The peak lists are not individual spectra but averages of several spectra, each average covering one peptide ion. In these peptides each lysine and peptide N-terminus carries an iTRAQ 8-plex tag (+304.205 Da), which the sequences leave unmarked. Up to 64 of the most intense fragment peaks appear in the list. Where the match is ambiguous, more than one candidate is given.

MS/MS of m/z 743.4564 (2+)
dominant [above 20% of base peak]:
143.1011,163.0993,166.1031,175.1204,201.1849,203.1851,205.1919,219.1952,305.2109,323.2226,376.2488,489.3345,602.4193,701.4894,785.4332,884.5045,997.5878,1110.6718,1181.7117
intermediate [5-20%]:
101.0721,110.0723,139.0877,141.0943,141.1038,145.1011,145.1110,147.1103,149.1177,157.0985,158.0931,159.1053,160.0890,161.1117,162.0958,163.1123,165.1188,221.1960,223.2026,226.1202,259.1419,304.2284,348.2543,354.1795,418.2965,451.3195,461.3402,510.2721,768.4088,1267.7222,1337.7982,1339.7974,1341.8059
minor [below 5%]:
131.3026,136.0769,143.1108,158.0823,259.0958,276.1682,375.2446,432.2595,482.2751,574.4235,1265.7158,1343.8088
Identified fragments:
| m/z | ion |
|---|---|
| 175.1204 | y1 +R |
| 276.1682 | y2 +T |
| 432.2595 | y4 +GV |
| 785.4332 | y7 +PQQ |
| 884.5045 | y8 +V |
| 997.5878 | y9 +L |
| 1110.6718 | y10 +I |
| 376.2488 | b1 +A |
| 489.3345 | b2 +I |
| 602.4193 | b3 +L |
| 701.4894 | b4 +V |
| 158.0931 | y1-NH3 |
| 259.1419 | y2-NH3 |
| 768.4088 | y7-NH3 |
| 348.2543 | a1 |
| 461.3402 | a2 |
| 574.4235 | a3 |
| 354.1795 | internal-PQQ |
| 510.2721 | internal-PQQGV |
| 101.0721 | imm. Q |
| 305.2109 | cleaved tag |
Top hit: AILVPQQGVTR (prob. 99%)
Modified residues: only the fixed ones | Molecular formula: C59[13C]7H116N19[15N]O18 | Calculated mass: 1484.8982 Da | Bonds covered: 7 of 10 | Organism: Escherichia coli | Order taken from the database: P5-Q7, G8-V9

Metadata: In terms of species, the sample is from Escherichia coli. How were the ions fragmented? By HCD.